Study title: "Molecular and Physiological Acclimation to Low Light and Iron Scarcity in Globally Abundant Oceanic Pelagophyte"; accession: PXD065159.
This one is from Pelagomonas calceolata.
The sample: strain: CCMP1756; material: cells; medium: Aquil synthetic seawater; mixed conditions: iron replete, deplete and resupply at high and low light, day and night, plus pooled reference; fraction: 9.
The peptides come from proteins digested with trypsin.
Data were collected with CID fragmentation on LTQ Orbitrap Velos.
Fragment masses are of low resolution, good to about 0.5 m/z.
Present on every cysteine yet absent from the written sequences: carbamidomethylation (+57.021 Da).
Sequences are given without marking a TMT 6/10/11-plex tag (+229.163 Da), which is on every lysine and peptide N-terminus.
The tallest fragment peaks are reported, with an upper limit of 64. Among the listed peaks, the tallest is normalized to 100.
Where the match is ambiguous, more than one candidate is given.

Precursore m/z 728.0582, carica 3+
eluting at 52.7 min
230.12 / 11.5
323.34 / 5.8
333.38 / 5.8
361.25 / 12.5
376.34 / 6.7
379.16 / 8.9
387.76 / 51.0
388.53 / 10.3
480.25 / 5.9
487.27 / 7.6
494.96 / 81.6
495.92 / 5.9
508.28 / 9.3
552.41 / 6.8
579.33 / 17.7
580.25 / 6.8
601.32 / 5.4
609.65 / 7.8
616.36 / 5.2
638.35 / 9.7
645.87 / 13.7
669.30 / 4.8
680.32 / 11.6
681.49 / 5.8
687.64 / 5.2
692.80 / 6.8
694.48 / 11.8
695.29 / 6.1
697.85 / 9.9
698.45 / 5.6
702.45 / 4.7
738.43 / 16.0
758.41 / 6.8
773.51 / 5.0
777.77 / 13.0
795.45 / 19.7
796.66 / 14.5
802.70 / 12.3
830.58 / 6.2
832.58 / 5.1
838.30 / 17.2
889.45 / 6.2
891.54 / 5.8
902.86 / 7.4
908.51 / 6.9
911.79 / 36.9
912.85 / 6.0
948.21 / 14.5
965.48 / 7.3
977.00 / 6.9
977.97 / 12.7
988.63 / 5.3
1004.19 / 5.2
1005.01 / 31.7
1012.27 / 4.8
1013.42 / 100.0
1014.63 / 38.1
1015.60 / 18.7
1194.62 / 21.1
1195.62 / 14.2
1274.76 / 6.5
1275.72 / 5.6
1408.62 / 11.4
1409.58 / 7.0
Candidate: MFAESLGGGDVDEKIR (secure)
Modifications: only the fixed ones | Calculated mass: 2181.1505 Da | Matched intensity: 53% | Cleavages seen: 13 of 15 | Protein match: Uncharacterized protein (PECAL_2P03580, A0A8J2S851) | Position in protein: 529-544
Assignments: 323.34 y3 2+, 889.45 y5, 988.63 y6, 494.96 y6 2+, 552.41 y7 2+, 609.65 y9 2+, 1274.76 y10, 694.48 y11 2+, 802.70 y13 2+, 838.30 y14 2+, 911.79 y15 2+, 361.25 b1, 508.28 b2, 579.33 b3, 795.45 b5, 908.51 b6, 965.48 b7, 1194.62 b10, 1408.62 b12, 948.21 b14 2+, 1005.01 b15 2+, 480.25 a2, 680.32 a4, 387.76 y8 3+ or y4 2+, 638.35 y10 2+ or b11-H2O 2+, 580.25 b3 isotope, 1195.62 b10 isotope, 1409.58 b12 isotope